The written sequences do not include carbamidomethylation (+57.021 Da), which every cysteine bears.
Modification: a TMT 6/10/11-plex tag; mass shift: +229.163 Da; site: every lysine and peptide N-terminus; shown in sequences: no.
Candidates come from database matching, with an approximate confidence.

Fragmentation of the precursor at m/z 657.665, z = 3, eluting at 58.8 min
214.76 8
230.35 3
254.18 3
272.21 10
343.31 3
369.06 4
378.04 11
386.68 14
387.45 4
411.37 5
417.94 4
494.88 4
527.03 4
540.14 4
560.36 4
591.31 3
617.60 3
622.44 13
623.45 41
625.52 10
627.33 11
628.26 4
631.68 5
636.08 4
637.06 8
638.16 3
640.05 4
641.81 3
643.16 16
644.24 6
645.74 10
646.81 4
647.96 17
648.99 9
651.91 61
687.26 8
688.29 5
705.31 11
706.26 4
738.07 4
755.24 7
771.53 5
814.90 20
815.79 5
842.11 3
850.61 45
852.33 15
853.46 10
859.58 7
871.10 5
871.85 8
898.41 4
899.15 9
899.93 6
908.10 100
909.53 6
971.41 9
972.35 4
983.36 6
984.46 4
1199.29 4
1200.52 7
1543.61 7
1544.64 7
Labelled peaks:
m/z 272.21: y2 +PR
m/z 214.76: y3(2+) +R
m/z 386.68: y6(2+) +QSE
m/z 494.88: y8(2+) +SE
m/z 560.36: y9(2+) +M
m/z 771.53: y13(2+)
m/z 814.90: y14(2+) +S
m/z 343.31: b1 +L
m/z 705.31: b5
m/z 852.33: b6 +F
m/z 983.36: b7 +M
m/z 1543.61: b12
m/z 850.61: b13(2+) +R
m/z 899.15: b14(2+) +P
m/z 254.18: y2-H2O
m/z 540.14: y4-NH3
m/z 627.33: y5-NH3
m/z 755.24: y6-NH3
m/z 971.41: y8-NH3
m/z 687.26: b5-H2O
m/z 591.31: b9-H2O(2+)
m/z 651.91: precursor-H2O(3+)
m/z 628.26: y5-NH3 isotope
m/z 706.26: b5 isotope
m/z 853.46: b6 isotope
m/z 972.35: y8-NH3 isotope
m/z 984.46: b7 isotope
m/z 1544.64: b12 isotope
Peptide: LSSTSFMSEQSERPR (0.99)
Modifications: only the fixed ones | Elemental formula: C79[13C]4H136N23[15N]O29S | Calculated monoisotopic mass: 1969.9730 Da | Organism: Mus musculus | Order not shown by the fragments: S3-S5, S8-E9, Q10-E12

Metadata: The specimen is from Mus musculus. Digestion of the proteins employed trypsin. Precursors were fragmented using CID. Fragment m/z values are accurate only to about 0.5.